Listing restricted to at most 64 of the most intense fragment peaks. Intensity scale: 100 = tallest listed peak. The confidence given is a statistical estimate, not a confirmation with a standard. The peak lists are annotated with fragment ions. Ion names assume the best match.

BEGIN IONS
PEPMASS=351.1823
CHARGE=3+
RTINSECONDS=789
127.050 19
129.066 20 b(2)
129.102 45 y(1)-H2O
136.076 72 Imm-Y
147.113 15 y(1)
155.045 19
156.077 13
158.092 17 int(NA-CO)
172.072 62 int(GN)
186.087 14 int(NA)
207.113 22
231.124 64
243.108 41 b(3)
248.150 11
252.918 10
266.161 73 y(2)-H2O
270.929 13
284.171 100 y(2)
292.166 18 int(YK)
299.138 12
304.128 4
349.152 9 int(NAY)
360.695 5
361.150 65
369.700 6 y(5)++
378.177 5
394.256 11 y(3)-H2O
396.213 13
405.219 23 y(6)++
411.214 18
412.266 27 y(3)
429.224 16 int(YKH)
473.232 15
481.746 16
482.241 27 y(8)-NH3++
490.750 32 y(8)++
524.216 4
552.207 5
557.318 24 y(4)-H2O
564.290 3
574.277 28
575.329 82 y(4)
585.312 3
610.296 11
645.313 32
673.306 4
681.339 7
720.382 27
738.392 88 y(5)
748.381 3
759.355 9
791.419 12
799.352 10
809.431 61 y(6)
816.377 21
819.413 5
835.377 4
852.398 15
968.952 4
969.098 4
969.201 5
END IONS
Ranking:
1. AGNAYYKHK, probability 99%
Modified residues: none
Elemental formula: C48H70N14O13
Matched intensity: 62%
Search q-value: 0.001
Protein: Ribosomal protein L2 (SS50377_15865, V6LKR5)
Protein positions: 181-189
Organism: Spironucleus salmonicida
Residues the ladder does not order: none

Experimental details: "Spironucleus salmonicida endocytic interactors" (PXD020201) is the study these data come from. Sample species: Spironucleus salmonicida. Native anti-HA co-immunoprecipitation from wild-type and HA-CHC transgenic S. salmonicida trophozoites without cross-linking; SDS-PAGE, Instant blue staining, in-gel trypsin digestion; label-free LC-MS/MS on Orbitrap Fusion Lumos; Scaffold spectral-count filtering. Experimental condition: extract: native anti-HA co-immunoprecipitation eluate. The peptides result from digestion with trypsin. Instrument: Orbitrap Fusion Lumos.